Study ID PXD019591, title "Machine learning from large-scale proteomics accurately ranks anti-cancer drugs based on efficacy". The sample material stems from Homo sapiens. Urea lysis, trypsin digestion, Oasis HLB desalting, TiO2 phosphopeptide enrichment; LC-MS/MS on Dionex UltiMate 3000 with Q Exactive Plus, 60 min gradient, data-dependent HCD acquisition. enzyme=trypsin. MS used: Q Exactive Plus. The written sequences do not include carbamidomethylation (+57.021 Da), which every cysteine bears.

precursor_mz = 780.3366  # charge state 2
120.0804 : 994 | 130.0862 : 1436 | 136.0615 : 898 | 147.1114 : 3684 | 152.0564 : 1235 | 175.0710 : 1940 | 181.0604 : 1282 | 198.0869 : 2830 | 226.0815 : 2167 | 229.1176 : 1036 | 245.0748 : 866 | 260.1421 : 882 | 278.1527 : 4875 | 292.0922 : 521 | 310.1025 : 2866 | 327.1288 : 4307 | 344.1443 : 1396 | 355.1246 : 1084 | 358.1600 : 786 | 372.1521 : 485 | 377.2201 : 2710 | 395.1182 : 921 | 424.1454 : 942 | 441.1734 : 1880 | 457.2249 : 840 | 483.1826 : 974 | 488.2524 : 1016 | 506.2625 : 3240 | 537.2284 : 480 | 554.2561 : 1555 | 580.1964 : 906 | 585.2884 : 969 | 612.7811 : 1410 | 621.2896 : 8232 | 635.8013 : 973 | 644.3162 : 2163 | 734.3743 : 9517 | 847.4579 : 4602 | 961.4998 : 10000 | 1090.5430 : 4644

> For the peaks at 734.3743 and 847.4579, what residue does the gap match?
The match is leucine or isoleucine (L/I): gap 113.0836, residue mass 113.0841.

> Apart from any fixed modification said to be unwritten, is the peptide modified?
Yes, it carries phosphorylation on S3.

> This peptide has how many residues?
The peptide is 13 residues long.

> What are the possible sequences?
1. SSS(+79.97)QENLLDEVMK (0.98)

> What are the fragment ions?
ion	m/z
y1-NH3	130.0862
y1	147.1114
b2	175.0710
LD internal	229.1176
DE internal	245.0748
y2-H2O	260.1421
y2	278.1527
DEV internal	344.1443
LDE internal	358.1600
b4-H3PO4	372.1521
y3	377.2201
LDEV internal	457.2249
y4-H2O	488.2524
y4	506.2625
y5	621.2896
y11-H3PO4^2	644.3162
y6	734.3743
y7	847.4579
y8	961.4998
y9	1090.5430

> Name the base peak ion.
m/z 961.4998 is y8: the last 8 residues (NLLDEVMK), charge 1+.

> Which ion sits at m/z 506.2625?
You are looking at y4 at m/z 506.2625, which corresponds to the last 4 residues (EVMK), charge 1+.

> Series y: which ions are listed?
y1, y2, y3, y4, y5, y6, y7, y8 and y9.

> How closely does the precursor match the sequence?
theoretical_mz=780.3366; error=0.0 ppm.